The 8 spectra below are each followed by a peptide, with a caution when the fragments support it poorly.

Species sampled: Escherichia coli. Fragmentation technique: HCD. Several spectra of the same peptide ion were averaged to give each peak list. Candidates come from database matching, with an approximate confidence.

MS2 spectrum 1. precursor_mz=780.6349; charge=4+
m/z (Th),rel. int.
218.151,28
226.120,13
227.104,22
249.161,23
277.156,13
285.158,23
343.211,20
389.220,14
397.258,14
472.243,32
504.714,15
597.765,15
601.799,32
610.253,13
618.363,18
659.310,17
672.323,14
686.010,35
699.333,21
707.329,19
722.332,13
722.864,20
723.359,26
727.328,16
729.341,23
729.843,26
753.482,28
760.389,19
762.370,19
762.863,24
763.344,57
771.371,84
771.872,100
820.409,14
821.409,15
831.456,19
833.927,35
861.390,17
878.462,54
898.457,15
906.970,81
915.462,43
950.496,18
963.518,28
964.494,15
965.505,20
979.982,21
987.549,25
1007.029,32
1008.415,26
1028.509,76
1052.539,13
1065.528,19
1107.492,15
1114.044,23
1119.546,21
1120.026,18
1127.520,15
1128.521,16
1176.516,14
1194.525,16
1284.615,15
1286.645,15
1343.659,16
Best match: KPYPEMDM[Oxidation]VSIGPTITGPHSPDEQVHIK
Est. probability: 70%
Alternatives: KPYPEM[Oxidation]DMVSIGPTITGPHSPDEQVHIK [20%]
These differ only in where the modification sits.
Peaks accounted for (best match): y3 (397.258); y8 (965.505); y9 (1052.539); y11 (1286.645); y12 (1343.659); y13(2+) (722.864); y16(2+) (878.462); y17(2+) (906.970); y18(2+) (963.518); y19(2+) (1007.029); b3 (389.220); b7 (861.390); b8 (1008.415); b8(2+) (504.714); b9 (1107.492); b10 (1194.525); b10(2+) (597.765); y15-17(2+) (821.409); y17-17(2+) (898.457); b6-17 (729.341); b10-18 (1176.516); b13-18(2+) (722.332); y13(2+) iso1 (723.359)

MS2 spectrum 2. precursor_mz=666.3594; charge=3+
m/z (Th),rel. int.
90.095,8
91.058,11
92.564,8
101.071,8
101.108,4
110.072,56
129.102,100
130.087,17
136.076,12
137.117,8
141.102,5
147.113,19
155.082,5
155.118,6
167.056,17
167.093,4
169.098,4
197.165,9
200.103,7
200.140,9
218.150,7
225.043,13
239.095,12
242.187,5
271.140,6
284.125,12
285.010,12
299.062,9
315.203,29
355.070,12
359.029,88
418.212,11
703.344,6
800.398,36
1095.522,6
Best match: KIKAAQYVASHPGEVCPAK
Est. probability: 90%
Alternatives: -
Cleavages seen: 8 of 18 | Protein: Alkyl hydroperoxide reductase C (ahpC, P0AE08)
Peaks accounted for: y1 (147.113); y2 (218.150); y3 (315.203); y4 (418.212); y7 (703.344); y8 (800.398); y11 (1095.522); b2 (242.187); y1-18 (129.102); y1-17 (130.087); y2-18 (200.140); a1 (101.108); int(AAQ) (271.140); int(PGE) (284.125); Imm-Q (101.071); Imm-H (110.072); Imm-Y (136.076)

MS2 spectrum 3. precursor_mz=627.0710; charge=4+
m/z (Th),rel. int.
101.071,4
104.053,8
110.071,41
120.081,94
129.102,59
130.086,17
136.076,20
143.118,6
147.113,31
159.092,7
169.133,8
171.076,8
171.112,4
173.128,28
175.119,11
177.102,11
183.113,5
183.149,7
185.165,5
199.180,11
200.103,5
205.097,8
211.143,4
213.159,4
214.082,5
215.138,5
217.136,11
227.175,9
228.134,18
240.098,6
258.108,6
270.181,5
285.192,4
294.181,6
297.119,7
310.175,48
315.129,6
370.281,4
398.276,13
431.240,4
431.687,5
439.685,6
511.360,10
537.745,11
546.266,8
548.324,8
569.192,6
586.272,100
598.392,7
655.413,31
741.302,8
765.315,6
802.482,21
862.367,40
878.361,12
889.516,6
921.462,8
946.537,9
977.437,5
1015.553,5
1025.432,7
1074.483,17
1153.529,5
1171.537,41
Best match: KGVILSGFSGSTSIPPVHDNSDYK
Est. probability: 99%
Alternatives: -
Cleavages seen: 15 of 23 | Protein: Trimethylamine-N-oxide reductase 1 (torA, P33225)
Peaks accounted for: y1 (147.113); y2 (310.175); y6 (741.302); y7 (878.361); y7(2+) (439.685); y8 (977.437); y9 (1074.483); y9(2+) (537.745); y10 (1171.537); y10(2+) (586.272); b3 (285.192); b4 (398.276); b5 (511.360); b6 (598.392); b7 (655.413); b8 (802.482); b9 (889.516); b10 (946.537); y1-18 (129.102); y1-17 (130.086); y10-18 (1153.529); b11-18 (1015.553); a4 (370.281); int(GF-28) (177.102); int(IP-28) (183.149); int(VI-28) (185.165); int(IL-28) (199.180); int(GF) (205.097); int(IP) (211.143); int(VI) (213.159); int(IL) (227.175); int(GVI) (270.181); int(PPV) (294.181); int(PPVH) (431.240); int(PPVHD) (546.266); Imm-H (110.071); Imm-F (120.081); Imm-Y (136.076)

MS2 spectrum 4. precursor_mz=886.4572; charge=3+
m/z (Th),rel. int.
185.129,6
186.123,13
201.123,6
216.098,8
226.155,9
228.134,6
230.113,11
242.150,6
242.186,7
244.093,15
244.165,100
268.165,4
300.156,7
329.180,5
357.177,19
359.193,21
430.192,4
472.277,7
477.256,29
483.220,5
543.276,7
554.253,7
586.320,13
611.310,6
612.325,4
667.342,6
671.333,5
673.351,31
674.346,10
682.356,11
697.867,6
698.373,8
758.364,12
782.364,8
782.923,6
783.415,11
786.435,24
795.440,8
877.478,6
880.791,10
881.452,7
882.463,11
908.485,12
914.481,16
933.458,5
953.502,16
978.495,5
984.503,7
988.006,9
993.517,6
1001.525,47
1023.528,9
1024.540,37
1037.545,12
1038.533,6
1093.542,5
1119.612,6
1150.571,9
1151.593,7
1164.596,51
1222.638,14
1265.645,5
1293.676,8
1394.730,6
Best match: KGNAN[Deamidated]VVFFDGITAGEKDFSTLVAR
Est. probability: 50%
Alternatives: KGN[Deamidated]ANVVFFDGITAGEKDFSTLVAR [40%]
These differ only in where the modification sits.
Protein: Leu/Ile/Val-binding protein (livJ, P0AD96)
Peaks accounted for (best match): y8 (908.485); y11 (1222.638); y12 (1293.676); y13 (1394.730); y13(2+) (697.867); y15(2+) (782.923); b2 (186.123); b9 (978.495); b10 (1093.542); b11 (1150.571); b7-17 (667.342); b13-17(2+) (674.346); precursor-17(3+) (880.791); y13(2+) iso1 (698.373); y15(2+) iso1 (783.415); b11 iso1 (1151.593)

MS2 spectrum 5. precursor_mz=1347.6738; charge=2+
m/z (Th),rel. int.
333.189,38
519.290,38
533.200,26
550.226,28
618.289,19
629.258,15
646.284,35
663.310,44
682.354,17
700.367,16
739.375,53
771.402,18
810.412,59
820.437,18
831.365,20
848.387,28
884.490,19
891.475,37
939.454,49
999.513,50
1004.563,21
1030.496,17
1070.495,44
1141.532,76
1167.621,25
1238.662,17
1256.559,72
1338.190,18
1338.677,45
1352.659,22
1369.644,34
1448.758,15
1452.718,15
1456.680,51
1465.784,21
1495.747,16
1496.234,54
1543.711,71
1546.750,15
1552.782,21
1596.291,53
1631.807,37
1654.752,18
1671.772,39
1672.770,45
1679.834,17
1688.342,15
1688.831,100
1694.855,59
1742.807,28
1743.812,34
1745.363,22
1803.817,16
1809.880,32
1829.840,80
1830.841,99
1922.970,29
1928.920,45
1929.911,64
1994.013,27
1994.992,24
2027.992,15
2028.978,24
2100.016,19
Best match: KN[Deamidated]ESQLALDGGDNLAYIATSMVNLR
Est. probability: 85%
Alternatives: -
Cleavages seen: 10 of 24 | Protein: Peptide chain release factor RF3 (prfC, P0A7I4)
Peaks accounted for: y7 (820.437); y8 (891.475); y9 (1004.563); y10 (1167.621); y11 (1238.662); y13 (1465.784); y16 (1694.855); y17 (1809.880); y18 (1922.970); y19 (1994.013); b14 (1456.680); y13-17 (1448.758); y15-18(2+) (810.412); b13-18(2+) (663.310); b16-18 (1672.770); precursor-18(2+) (1338.677); y19 iso1 (1994.992)

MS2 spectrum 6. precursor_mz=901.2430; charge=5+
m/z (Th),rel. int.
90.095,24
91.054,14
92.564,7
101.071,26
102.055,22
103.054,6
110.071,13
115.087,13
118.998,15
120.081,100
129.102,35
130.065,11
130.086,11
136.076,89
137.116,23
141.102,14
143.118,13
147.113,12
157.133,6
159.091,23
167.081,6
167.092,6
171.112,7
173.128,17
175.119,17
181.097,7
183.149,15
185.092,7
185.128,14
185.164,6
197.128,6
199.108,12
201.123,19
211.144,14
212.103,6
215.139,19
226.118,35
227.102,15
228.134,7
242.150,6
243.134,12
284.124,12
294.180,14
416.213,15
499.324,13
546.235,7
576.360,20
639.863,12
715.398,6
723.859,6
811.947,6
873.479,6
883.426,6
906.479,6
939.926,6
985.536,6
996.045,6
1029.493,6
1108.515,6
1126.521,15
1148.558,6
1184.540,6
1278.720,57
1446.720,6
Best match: KTLVYC[Carbamidomethyl]SEGSPEGFNPQLFTSGTTYDASSVPLYNRLVEFK
Est. probability: 60%
Alternatives: -
Peaks accounted for: y1 (147.113); y2 (294.180); y10 (1278.720); y10(2+) (639.863); y14(2+) (811.947); y1-18 (129.102); y1-17 (130.086); int(PEG) (284.124); Imm-Q (101.071); Imm-E (102.055); Imm-F (120.081); Imm-Y (136.076)

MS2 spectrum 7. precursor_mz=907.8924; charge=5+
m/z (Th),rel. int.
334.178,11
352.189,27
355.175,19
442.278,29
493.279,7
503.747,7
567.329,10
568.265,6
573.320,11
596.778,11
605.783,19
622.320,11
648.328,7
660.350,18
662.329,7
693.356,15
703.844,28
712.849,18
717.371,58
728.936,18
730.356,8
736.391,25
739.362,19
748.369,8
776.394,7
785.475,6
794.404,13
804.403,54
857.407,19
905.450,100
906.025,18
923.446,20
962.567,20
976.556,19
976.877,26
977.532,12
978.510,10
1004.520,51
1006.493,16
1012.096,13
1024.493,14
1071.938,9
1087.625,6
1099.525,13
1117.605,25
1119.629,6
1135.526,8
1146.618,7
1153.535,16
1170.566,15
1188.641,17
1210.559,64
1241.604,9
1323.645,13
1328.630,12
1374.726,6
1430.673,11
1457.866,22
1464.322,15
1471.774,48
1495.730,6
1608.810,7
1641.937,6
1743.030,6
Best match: LEHIEATETEGITALPGAIALLSHLNKAGIPWAIVTSGSMPVAR
Est. probability: 99%
Alternatives: -
Cleavages seen: 24 of 43 | Protein: Hexitol phosphatase A (hxpA, P77625)
Peaks accounted for: y4 (442.278); y5 (573.320); y6 (660.350); y7 (717.371); y8 (804.403); y9 (905.450); y10 (1004.520); y11 (1117.605); y12 (1188.641); y13 (1374.726); y14 (1471.774); y14(2+) (736.391); y22(2+) (1146.618); y29(2+) (1464.322); y29(3+) (976.556); b4 (493.279); b5 (622.320); b6 (693.356); b7 (794.404); b8 (923.446); b9 (1024.493); b10 (1153.535); b11 (1210.559); b11(2+) (605.783); b12 (1323.645); b12(2+) (662.329); b13(2+) (712.849); b14 (1495.730); b14(2+) (748.369); b15 (1608.810); b7-18 (776.394); b9-18 (1006.493); b9-18(2+) (503.747); b10-18 (1135.526); b10-18(2+) (568.265); b11-18(2+) (596.778); b13-18(2+) (703.844); b14-18(2+) (739.362); int(PWA) (355.175); int(PWAIV) (567.329); y29(3+) iso1 (976.877)

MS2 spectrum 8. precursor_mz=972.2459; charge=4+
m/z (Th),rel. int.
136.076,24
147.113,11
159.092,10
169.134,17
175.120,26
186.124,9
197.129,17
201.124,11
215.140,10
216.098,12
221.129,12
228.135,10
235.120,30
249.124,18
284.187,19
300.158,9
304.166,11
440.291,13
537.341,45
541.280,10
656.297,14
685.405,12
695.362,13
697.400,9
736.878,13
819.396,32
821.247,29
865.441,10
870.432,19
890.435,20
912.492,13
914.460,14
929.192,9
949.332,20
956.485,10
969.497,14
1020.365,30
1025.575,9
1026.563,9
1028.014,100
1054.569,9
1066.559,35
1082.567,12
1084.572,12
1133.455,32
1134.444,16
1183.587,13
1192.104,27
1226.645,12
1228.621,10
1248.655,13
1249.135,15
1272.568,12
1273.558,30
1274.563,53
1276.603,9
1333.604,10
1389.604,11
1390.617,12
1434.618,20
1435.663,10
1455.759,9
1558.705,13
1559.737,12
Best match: KGGVNVAAGTGISNYIN[Deamidated]TIPVEEQPEYPGNLELERR
Est. probability: 70%
Alternatives: KGGVNVAAGTGISN[Deamidated]YINTIPVEEQPEYPGNLELERR [20%]
These differ only in where the modification sits.
Protein: Pyruvate dehydrogenase E1 component (aceE, P0AFG8)
Peaks accounted for (best match): y1 (175.120); y12(2+) (736.878); y17(2+) (1028.014); y21(2+) (1249.135); b2 (186.124); b8 (697.400); b11 (912.492); b12 (1025.575); b14 (1226.645); b15(2+) (695.362); y9-17 (1066.559); y20-18(2+) (1183.587); int(GTG) (216.098); Imm-Y (136.076); b12 iso1 (1026.563)